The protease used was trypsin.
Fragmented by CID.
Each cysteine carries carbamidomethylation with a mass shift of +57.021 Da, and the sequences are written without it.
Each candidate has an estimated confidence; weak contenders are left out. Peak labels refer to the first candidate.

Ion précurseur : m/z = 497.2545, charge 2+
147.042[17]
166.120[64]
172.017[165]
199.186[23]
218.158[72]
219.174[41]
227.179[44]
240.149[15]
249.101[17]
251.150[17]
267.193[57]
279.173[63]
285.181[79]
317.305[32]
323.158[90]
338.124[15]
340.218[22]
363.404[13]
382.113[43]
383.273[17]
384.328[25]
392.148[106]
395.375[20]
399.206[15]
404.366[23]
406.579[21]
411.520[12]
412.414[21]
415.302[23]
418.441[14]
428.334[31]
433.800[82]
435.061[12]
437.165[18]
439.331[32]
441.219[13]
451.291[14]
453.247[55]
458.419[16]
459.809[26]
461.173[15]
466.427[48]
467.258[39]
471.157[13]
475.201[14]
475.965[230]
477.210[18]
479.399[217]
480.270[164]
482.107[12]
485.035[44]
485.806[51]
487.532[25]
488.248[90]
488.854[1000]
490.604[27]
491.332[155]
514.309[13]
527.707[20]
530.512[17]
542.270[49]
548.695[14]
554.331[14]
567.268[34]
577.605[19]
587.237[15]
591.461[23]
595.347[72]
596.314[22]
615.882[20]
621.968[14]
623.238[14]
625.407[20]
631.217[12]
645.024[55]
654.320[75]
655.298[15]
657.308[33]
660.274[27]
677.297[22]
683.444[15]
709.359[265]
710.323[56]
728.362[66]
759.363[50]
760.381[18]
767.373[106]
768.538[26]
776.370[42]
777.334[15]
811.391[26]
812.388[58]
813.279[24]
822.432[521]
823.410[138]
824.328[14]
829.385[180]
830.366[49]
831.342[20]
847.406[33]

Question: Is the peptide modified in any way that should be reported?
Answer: Yes, it carries carbamylation on the N-terminus.

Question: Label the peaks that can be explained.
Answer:
218.158: y(2) +AK
709.359: y(6)
822.432: y(7) +I
399.206: b(3) +[+43.0058]-QIN
677.297: b(5) +DY
776.370: b(6) +V
847.406: b(7) +A
660.274: b(5)-NH3
759.363: b(6)-NH3
829.385: b(7)-H2O
830.366: b(7)-NH3
488.248: parent-H2O²⁺

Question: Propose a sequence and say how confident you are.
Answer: [+43.0058]-QINDYVAK - 90%

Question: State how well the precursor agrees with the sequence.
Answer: Theoretical m/z 497.2536; mass error +1.7 ppm.

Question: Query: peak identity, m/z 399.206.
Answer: The annotation at m/z 399.206 is b(3), which stands for the first 3 residues (QIN), charge 1+.